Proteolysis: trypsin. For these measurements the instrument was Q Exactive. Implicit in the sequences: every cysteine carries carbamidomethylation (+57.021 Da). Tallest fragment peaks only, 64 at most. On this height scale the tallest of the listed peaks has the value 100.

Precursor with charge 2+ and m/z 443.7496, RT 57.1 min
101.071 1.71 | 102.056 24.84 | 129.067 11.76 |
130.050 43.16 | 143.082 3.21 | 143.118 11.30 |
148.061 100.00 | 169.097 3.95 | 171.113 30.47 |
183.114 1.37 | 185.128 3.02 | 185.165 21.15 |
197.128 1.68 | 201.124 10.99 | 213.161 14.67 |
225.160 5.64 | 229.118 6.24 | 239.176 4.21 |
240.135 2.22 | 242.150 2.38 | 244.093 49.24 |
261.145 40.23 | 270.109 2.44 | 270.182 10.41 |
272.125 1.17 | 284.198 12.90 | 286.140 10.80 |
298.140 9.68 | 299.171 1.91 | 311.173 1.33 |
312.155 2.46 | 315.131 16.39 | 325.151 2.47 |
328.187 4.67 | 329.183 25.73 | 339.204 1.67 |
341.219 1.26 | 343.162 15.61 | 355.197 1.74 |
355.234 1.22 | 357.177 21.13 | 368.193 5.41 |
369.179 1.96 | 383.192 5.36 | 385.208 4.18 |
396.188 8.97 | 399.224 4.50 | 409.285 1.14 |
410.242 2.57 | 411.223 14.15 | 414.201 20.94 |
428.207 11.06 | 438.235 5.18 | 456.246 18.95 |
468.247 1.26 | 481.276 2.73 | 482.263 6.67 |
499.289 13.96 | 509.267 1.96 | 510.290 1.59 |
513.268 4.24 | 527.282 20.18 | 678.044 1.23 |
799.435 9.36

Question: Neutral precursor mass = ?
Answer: 885.485 Da, the result of (m/z minus 1.00728) times 2.

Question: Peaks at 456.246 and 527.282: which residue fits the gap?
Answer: The distance between the peaks is 71.036, which fits the residue mass of alanine (A), 71.037.

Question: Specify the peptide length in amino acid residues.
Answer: The peptide has 9 residues.

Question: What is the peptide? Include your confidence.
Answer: {"AGDIVAVIE": 0.99}

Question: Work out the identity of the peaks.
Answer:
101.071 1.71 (a2+) | 102.056 24.84 (imm(E)) | 129.067 11.76 (b2+) |
130.050 43.16 (y1-H2O+) | 143.082 3.21 (?) | 143.118 11.30 (internal VA-CO) |
148.061 100.00 (y1+) | 169.097 3.95 (?) | 171.113 30.47 (internal VA) |
183.114 1.37 (?) | 185.128 3.02 (?) | 185.165 21.15 (internal IV-CO) |
197.128 1.68 (?) | 201.124 10.99 (internal DI-CO) | 213.161 14.67 (internal IV) |
225.160 5.64 (?) | 229.118 6.24 (internal DI) | 239.176 4.21 (?) |
240.135 2.22 (?) | 242.150 2.38 (?) | 244.093 49.24 (b3+) |
261.145 40.23 (y2+) | 270.109 2.44 (?) | 270.182 10.41 (internal VAV) |
272.125 1.17 (?) | 284.198 12.90 (internal IVA) | 286.140 10.80 (internal GDI) |
298.140 9.68 (?) | 299.171 1.91 (?) | 311.173 1.33 (?) |
312.155 2.46 (?) | 315.131 16.39 (?) | 325.151 2.47 (?) |
328.187 4.67 (internal DIV) | 329.183 25.73 (a4+) | 339.204 1.67 (?) |
341.219 1.26 (?) | 343.162 15.61 (?) | 355.197 1.74 (?) |
355.234 1.22 (?) | 357.177 21.13 (b4+) | 368.193 5.41 (?) |
369.179 1.96 (?) | 383.192 5.36 (?) | 385.208 4.18 (internal GDIV) |
396.188 8.97 (?) | 399.224 4.50 (internal DIVA) | 409.285 1.14 (?) |
410.242 2.57 (?) | 411.223 14.15 (?) | 414.201 20.94 (?) |
428.207 11.06 (?) | 438.235 5.18 (b5-H2O+) | 456.246 18.95 (b5+) |
468.247 1.26 (?) | 481.276 2.73 (?) | 482.263 6.67 (?) |
499.289 13.96 (a6+) | 509.267 1.96 (b6-H2O+) | 510.290 1.59 (?) |
513.268 4.24 (?) | 527.282 20.18 (b6+) | 678.044 1.23 (?) |
799.435 9.36 (?)

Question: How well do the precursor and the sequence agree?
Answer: With a calculated m/z of 443.7477, the error comes to +4.4 ppm.